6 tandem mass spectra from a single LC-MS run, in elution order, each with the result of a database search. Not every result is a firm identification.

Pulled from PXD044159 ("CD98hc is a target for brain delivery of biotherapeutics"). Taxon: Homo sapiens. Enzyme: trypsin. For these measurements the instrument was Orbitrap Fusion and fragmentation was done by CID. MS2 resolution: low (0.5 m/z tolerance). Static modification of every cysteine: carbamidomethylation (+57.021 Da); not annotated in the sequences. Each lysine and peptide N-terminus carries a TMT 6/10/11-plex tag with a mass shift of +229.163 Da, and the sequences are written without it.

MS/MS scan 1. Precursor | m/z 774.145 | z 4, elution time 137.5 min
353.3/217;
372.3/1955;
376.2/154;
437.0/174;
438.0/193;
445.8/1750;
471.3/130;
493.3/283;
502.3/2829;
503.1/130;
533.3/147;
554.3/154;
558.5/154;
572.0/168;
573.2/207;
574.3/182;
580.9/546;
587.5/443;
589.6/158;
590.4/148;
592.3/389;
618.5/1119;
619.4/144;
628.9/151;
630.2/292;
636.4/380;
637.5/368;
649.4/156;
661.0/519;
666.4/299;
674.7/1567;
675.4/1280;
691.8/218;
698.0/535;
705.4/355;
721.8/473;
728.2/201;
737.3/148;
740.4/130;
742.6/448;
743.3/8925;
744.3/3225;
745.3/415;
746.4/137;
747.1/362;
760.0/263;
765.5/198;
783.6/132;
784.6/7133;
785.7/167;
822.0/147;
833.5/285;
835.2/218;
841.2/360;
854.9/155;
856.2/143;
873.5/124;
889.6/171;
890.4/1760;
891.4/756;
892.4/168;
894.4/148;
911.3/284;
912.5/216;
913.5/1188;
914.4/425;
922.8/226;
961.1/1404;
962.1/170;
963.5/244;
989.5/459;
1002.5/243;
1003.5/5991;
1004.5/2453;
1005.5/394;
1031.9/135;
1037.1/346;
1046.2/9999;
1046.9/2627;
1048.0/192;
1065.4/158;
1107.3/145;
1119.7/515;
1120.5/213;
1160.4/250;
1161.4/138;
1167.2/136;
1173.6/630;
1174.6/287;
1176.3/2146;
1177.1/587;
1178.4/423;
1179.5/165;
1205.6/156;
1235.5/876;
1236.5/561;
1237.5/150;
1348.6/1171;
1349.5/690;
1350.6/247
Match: GFTGLQGLP(+15.99)GPP(+15.99)GPNGEQGSAGIP(+15.99)GPFGPR
Confidence in the match: 60%
Close rivals: GFTGLQGLP(+15.99)GPPGP(+15.99)NGEQGSAGIP(+15.99)GPFGPR, probability 10%
The peaks do not settle the modification site.
Fragment matches (first sequence):
1046.2 → y22++
743.3 → y7
1003.5 → b8
744.3 → y7 iso1
502.3 → b8++
1004.5 → b8 iso1
1176.3 → b23++
372.3 → y7++
890.4 → b7
445.8 → b7++
961.1 → y20++
913.5 → y9
891.4 → b7 iso1
1173.6 → b10
721.8 → y15++
989.5 → y21++
914.4 → y9 iso1
592.3 → b4
705.4 → b5
630.2 → y6
1174.6 → b10 iso1
833.5 → b6
573.2 → y5

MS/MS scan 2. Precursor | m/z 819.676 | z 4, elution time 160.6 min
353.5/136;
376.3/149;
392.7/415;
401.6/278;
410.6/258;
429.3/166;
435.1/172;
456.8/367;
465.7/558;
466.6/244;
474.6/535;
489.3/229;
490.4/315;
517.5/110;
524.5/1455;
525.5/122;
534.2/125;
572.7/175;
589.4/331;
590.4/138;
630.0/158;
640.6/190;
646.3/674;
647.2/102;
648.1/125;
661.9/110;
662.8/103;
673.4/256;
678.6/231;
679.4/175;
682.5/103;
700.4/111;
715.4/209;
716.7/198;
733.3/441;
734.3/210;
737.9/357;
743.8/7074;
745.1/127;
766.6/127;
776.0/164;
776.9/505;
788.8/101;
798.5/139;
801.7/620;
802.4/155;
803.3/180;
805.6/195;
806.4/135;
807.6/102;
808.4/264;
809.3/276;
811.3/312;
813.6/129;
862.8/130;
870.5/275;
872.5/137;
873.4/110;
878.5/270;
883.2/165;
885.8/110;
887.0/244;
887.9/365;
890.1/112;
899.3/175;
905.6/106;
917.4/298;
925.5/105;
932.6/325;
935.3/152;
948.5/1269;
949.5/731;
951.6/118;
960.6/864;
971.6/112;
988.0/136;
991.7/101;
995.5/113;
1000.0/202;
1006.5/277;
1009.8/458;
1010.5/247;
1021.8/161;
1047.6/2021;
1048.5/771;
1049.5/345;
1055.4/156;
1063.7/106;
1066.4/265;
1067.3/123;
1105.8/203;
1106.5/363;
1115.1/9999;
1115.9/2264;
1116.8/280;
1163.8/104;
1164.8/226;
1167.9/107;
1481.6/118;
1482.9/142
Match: IFVGSSQVPIVFENTDLHSYVVMN(+0.98)HGR
Confidence in the match: 65%
Close rivals: IFVGSSQVPIVFEN(+0.98)TDLHSYVVMNHGR, probability 10%
The peaks do not settle the modification site.
Fragment matches (first sequence):
1115.1 → y19++
743.8 → y19+++
1047.6 → b8
524.5 → b8++
948.5 → b7
960.6 → y16++
1048.5 → b8 iso1
949.5 → b7 iso1
646.3 → b4
733.3 → b5
589.4 → b3
490.4 → b2
887.0 → y15++
1164.8 → y20++
734.3 → b5 iso1
590.4 → b3 iso1
647.2 → b4 iso1

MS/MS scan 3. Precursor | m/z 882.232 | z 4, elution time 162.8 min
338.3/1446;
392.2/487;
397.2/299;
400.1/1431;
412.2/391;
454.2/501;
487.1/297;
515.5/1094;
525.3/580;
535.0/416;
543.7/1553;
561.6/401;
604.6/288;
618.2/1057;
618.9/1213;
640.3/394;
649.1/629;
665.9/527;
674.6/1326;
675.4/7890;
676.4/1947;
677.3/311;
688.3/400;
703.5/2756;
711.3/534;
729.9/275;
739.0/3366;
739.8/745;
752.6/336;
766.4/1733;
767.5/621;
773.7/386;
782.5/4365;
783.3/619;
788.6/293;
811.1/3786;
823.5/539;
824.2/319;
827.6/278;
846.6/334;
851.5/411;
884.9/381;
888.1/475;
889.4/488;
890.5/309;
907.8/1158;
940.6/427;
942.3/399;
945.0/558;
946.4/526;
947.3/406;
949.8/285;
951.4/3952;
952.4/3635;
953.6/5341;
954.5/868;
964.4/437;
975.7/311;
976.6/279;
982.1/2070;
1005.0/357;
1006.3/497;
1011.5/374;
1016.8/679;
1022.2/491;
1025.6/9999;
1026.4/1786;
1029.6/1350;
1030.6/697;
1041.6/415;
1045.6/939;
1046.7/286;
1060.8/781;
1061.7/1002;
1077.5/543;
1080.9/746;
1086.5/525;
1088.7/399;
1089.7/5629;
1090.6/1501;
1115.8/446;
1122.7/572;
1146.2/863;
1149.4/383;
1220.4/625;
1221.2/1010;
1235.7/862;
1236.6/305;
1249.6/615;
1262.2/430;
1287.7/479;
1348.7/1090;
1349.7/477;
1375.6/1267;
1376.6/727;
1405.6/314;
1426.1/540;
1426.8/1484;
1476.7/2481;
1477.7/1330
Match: GIP(+15.99)GPVGEP(+15.99)GLLGAP(+15.99)GQMGPP(+15.99)GPLGP(+15.99)SGLP(+15.99)GLK
Confidence in the match: 65%
Close rivals: none
Fragment matches:
1025.6 → y19++
1089.7 → y21++
953.6 → b18++
782.5 → y14++
811.1 → y15++
739.0 → b14++
703.5 → b13++
1476.7 → b14
982.1 → b19++
766.4 → b6
543.7 → y9++
400.1 → b2
1029.6 → y8
1477.7 → b14 iso1
515.5 → y8++
1348.7 → b12
1146.2 → y22++
1235.7 → b11
767.5 → b6 iso1
1122.7 → b10
823.5 → b7
1086.5 → y9
1287.7 → y25++
1349.7 → b12 iso1
940.6 → y17++
1011.5 → y8-H2O
1405.6 → b13
1236.6 → b11 iso1

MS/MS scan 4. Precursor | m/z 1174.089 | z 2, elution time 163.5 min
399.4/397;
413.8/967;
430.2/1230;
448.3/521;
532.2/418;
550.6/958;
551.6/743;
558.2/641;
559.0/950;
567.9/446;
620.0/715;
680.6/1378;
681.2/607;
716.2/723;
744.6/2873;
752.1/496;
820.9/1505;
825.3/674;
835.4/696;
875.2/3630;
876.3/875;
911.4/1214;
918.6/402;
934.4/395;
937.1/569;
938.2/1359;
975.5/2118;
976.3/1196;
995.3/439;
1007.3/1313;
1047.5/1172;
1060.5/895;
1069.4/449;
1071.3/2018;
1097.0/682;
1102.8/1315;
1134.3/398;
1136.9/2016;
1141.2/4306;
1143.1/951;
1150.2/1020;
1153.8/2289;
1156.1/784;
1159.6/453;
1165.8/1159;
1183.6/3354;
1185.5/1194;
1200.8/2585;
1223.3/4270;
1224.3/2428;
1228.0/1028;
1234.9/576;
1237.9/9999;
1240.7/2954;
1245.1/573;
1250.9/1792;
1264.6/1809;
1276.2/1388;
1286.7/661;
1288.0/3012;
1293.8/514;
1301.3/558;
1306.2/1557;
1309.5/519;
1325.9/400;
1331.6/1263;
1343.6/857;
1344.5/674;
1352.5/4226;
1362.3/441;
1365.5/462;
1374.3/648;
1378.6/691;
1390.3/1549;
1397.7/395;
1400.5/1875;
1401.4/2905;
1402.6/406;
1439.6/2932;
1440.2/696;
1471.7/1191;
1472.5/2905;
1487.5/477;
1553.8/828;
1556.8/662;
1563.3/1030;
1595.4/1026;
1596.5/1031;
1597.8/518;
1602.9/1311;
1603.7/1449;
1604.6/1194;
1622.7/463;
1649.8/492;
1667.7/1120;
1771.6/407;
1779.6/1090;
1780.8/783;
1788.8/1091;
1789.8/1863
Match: SLQWMAGGTFTGEALQYTR via the M+1 peak
Confidence in the match: 70%
Close rivals: none
Fragment matches:
875.2 → b5
975.5 → a7
1400.5 → y13
430.2 → b2
1185.5 → y10
1471.7 → y14
1788.8 → y16
1779.6 → b15
1060.5 → b8
876.3 → b5 iso1
1343.6 → y12
1780.8 → b15 iso1
716.2 → a4
1344.5 → y12 iso1
1286.7 → y11
558.2 → b3
1649.8 → b14-NH3
1771.6 → y16-NH3

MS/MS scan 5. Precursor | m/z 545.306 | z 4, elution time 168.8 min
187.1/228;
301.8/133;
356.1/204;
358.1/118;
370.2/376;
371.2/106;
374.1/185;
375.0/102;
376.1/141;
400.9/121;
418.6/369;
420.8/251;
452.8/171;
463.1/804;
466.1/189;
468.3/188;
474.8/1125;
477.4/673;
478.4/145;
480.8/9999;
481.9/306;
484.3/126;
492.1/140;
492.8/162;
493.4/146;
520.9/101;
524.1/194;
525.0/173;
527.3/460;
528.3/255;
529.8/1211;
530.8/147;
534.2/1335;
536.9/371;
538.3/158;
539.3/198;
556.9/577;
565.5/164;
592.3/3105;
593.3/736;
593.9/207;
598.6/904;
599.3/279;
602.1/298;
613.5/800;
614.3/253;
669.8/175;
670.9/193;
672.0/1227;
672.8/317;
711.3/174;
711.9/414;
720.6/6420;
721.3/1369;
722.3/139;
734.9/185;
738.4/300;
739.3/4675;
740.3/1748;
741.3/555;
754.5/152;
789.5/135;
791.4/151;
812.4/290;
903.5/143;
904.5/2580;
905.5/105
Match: GFSAFPFELLHTPEK
Confidence in the match: 99%
Close rivals: none
Formula: C99[13C]8H158N20[15N]2O26
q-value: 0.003
Protein: Epoxide hydrolase 1 (EPHX1, P07099)
Termini: one end was not made by the enzyme
Fragment matches:
480.8 → y10+++
720.6 → y10++
739.3 → b5
592.3 → b4
740.3 → b5 iso1
721.3 → b5-H2O
534.2 → y7++
672.0 → y9++
529.8 → y11+++
474.8 → y10-H2O+++
598.6 → y8++
613.5 → b9++
593.3 → b4 iso1
477.4 → y6++
556.9 → b8++
738.4 → b11++
420.8 → y5++
722.3 → b5-H2O iso1

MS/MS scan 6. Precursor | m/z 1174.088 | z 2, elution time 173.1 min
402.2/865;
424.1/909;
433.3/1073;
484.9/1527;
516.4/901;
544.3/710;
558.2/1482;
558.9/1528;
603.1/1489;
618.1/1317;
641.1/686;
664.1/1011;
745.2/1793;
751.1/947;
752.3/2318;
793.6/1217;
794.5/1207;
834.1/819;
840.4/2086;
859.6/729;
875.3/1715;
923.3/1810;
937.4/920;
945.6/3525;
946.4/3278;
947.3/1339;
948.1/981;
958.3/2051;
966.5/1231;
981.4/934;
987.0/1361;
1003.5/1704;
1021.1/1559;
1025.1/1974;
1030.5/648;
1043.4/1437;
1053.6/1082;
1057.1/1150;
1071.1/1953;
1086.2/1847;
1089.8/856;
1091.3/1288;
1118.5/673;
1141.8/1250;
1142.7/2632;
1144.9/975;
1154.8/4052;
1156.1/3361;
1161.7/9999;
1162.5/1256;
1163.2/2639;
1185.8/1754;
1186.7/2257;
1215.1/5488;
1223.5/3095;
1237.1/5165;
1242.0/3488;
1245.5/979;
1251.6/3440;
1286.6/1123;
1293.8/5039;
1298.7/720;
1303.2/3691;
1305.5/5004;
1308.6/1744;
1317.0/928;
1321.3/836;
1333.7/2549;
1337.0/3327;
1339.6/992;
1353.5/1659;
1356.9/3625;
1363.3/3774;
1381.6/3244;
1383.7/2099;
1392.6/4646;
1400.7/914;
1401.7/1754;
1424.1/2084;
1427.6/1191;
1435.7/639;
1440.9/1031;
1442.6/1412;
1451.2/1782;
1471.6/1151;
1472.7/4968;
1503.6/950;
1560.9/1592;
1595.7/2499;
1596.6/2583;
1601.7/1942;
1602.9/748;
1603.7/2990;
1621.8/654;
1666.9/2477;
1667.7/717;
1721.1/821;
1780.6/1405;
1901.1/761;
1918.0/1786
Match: SLQWMAGGTFTGEALQYTR via the M+1 peak
Confidence in the match: 70%
Close rivals: SLQWMAGGTFTGEALQ(+0.98)YTR, probability 15%
The 1 Da shift has two readings: isotope or deamidation.
Protein: Collagen alpha-1(VI) chain (COL6A1, P12109)
Fragment matches (first sequence):
1161.7 → b9
1596.6 → b13 iso1
1595.7 → b13
1666.9 → b14
1383.7 → y13-NH3
1185.8 → y10
1308.6 → b10
875.3 → b5
1003.5 → b7
558.2 → b3
1043.4 → b8-NH3
1162.5 → b9 iso1
1471.6 → y14
1286.6 → y11
937.4 → y8
1400.7 → y13
402.2 → a2
1667.7 → b14 iso1